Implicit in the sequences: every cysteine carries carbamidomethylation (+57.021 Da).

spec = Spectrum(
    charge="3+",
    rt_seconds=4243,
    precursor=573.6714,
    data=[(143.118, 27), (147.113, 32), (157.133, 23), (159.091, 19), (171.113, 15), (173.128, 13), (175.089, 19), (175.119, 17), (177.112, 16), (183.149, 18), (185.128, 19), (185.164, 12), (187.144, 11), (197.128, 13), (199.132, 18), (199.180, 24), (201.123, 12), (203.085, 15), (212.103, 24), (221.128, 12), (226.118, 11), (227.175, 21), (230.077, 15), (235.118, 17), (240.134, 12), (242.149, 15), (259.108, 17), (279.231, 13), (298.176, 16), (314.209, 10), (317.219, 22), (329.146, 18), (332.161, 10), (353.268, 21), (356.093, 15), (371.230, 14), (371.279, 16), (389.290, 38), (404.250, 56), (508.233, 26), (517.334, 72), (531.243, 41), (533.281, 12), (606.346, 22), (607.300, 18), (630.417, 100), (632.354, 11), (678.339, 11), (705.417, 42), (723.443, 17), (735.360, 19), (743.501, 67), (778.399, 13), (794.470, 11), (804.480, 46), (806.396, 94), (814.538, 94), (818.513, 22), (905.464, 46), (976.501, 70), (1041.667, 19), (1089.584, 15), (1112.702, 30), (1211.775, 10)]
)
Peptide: MAAPHVAGAVALLISGLK
Reliability: 99%
Molecular formula: C78H135N21O20S | Calculated mass: 1717.9913 Da | Precursor error: +0.6 ppm | Matched intensity: 67% | Cleavages seen: 14 of 17 | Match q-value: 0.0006 | Protein's organism: Drosophila melanogaster | Measured neutral mass: 1717.992 Da | Order not fixed by the main ion series: M1-A2, P4-H5, G16-L17
Ion assignments: y1 147.113, y3 317.219, y4 404.250, y5 517.334, y6 630.417, y7 743.501, y8 814.538, y11 1041.667, y12 1112.702, y13 1211.775, y15^2 723.443, b2 203.085, b5 508.233, b6 607.300, b7 678.339, b8 735.360, b9 806.396, b10 905.464, b11 976.501, b12 1089.584, a2 175.089, a9 778.399, internal VA-28 143.118, internal AL-28 157.133, internal VA 171.113, internal IS-28 173.128, internal AL 185.128, internal LL-28 199.180, internal IS 201.123, internal LL 227.175, internal PH 235.118, internal AAP 240.134, internal AVA 242.149, internal LIS 314.209, internal LISG 371.230, internal PHVAGA 533.281

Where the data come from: The specimen is from Drosophila melanogaster. Conditions of this sample: material: ovary; genotype: transgenic Zucchini-TurboID; treatment: bait: Zucchini-TurboID; extract: streptavidin-enriched biotinylated peptides. Protease for the digest: trypsin. For these measurements the instrument was Orbitrap Eclipse and fragmentation was done by HCD.